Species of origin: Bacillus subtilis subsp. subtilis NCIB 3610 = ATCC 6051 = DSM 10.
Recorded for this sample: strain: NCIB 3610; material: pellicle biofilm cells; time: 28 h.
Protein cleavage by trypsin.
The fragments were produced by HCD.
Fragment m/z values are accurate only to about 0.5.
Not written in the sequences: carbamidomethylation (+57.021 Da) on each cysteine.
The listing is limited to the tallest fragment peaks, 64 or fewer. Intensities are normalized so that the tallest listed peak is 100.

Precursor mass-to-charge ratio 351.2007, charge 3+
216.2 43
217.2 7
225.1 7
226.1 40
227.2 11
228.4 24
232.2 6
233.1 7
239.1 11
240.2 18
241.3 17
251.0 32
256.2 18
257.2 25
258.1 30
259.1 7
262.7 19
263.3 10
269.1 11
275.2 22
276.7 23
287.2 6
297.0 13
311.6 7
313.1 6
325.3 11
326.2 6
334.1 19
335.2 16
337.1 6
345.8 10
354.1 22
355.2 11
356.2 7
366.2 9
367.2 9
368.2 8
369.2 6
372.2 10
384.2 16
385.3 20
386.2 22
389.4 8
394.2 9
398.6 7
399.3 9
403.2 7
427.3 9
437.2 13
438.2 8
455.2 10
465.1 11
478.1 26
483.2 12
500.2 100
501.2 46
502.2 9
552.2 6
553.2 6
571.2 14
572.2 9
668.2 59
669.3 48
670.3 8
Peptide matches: {"PASKPAPQQK": 0.99}
Molecular formula: C46H78N14O14; Theoretical neutral mass: 1050.5822 Da; Error: -1.8 ppm; Bonds covered: 6 of 9; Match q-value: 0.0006; From protein: Dihydrolipoyllysine-residue succinyltransferase component of 2-oxoglutarate dehydrogenase complex (odhB, P16263); Position in protein: 162-171; Species: Bacillus subtilis; Measured neutral mass: 1050.580 Da; Residues whose order the peaks leave open: P1-S3, Q9-K10
Peak annotations: 500.2 y4, 668.2 y6, 501.2 y4 isotope, 258.1 y2-NH3, 257.2 y2-H2O, 276.7 b6++, 386.2 y3-NH3, 275.2 y2, 256.2 b3, 384.2 b4, 571.2 y5, 325.3 b7++, 367.2 b4-NH3, 366.2 b4-H2O, 389.4 b8++, 403.2 y3, 398.6 y7++, 552.2 b6